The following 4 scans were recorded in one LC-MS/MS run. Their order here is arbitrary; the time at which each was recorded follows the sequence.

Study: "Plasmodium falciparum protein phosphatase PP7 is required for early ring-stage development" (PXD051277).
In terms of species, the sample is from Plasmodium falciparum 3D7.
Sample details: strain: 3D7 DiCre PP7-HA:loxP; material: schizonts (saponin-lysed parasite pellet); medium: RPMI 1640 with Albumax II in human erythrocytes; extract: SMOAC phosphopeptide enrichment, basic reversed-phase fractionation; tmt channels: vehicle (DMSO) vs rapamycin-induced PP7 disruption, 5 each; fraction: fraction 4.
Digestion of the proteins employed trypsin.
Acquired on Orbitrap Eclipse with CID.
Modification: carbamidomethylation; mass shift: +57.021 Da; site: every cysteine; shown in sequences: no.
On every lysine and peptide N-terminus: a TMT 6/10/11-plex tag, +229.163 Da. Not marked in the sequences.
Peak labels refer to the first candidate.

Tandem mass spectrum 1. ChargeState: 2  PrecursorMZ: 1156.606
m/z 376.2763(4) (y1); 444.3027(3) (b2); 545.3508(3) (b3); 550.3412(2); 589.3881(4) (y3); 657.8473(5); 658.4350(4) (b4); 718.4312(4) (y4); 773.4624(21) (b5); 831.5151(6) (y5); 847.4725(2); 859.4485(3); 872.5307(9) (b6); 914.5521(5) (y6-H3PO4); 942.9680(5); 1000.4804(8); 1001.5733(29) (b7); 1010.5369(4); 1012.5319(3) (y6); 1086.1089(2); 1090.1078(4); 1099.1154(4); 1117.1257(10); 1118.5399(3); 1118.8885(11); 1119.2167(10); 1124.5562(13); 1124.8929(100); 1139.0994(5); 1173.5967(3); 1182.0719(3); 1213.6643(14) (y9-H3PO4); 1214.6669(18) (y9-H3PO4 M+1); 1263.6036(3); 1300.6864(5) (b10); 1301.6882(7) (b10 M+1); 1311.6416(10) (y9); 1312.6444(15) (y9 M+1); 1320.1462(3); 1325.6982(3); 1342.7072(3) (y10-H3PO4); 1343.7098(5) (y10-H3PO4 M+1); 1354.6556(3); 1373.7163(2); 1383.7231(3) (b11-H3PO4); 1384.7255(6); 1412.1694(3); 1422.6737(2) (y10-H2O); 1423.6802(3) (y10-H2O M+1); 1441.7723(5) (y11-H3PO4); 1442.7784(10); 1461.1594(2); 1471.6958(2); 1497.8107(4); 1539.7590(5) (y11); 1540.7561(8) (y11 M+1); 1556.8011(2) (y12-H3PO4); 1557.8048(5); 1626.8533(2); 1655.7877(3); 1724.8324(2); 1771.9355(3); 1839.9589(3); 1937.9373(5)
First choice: TITLDVEPSDT[Phospho]IENVK
Reliability: very strong
Other contenders: none
Eluted at 113.5 min

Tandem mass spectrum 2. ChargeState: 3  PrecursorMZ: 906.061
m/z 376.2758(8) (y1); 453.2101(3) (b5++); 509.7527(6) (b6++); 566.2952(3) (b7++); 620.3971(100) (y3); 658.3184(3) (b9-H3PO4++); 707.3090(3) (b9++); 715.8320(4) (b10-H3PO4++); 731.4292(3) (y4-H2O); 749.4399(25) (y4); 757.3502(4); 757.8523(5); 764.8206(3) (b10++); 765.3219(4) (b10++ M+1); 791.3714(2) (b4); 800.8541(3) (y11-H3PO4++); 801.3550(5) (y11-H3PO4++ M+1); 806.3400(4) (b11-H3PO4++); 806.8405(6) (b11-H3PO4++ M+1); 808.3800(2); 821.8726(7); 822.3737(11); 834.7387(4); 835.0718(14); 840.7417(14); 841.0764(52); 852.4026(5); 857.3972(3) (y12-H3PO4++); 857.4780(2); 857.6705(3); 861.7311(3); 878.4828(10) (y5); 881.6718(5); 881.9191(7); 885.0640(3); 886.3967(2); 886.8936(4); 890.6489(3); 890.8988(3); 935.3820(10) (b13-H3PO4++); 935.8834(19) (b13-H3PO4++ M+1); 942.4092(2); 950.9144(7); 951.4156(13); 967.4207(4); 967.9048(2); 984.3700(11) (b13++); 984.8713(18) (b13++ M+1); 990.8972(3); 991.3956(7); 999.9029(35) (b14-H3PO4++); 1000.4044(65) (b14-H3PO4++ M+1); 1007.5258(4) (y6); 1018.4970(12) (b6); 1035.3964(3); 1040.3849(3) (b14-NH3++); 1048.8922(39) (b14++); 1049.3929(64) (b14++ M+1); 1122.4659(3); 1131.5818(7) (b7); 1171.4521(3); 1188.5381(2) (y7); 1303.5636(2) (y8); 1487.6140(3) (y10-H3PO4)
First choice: HM[Oxidation]YNNILS[Phospho]DDT[Phospho]EEEPFK
Reliability: very strong
Other contenders: none
Eluted at 106.6 min

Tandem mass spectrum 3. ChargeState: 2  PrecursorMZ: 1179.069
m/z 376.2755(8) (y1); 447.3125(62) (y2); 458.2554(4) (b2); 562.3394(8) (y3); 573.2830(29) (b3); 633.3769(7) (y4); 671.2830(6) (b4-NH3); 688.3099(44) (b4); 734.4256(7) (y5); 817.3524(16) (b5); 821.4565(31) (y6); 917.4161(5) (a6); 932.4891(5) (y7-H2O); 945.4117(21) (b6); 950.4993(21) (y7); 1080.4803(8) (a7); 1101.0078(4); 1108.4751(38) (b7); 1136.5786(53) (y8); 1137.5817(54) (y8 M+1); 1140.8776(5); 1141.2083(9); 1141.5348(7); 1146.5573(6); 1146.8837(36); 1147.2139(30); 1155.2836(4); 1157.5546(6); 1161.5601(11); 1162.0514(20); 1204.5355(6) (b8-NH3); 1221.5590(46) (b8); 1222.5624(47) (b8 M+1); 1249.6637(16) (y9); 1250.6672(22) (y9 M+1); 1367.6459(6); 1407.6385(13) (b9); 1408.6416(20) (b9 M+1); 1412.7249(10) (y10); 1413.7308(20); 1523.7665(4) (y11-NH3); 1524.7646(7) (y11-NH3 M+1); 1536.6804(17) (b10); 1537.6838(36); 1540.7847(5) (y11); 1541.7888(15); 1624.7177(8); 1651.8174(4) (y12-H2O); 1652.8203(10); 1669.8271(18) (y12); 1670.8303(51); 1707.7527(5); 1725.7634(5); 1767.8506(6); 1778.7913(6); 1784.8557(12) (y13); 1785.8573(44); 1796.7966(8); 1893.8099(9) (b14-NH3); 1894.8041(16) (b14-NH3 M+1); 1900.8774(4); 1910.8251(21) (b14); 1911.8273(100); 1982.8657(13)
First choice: NNDDEQYIWESTADAK
Reliability: very strong
Other contenders: none
Eluted at 87.5 min

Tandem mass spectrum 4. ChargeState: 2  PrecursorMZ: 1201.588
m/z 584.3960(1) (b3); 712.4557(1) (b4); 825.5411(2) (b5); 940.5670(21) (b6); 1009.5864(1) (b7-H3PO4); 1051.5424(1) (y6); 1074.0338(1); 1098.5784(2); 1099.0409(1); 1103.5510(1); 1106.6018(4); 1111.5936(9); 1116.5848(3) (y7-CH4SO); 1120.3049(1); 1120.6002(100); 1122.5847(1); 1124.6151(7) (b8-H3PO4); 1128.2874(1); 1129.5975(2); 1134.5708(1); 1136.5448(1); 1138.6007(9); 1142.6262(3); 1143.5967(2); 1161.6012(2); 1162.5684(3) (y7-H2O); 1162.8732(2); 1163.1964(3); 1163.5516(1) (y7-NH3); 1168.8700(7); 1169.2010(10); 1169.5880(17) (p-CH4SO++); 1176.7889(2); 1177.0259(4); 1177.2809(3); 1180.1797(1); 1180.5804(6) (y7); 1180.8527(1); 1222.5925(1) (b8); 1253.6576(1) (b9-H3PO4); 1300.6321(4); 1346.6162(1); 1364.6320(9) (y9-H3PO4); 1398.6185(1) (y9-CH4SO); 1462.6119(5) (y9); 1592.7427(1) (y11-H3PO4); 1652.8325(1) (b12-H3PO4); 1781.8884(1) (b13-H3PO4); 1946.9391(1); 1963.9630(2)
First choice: LLQQIDS[Phospho]DERNEEM[Oxidation]K
Reliability: very strong
Other contenders: none
Eluted at 86.9 min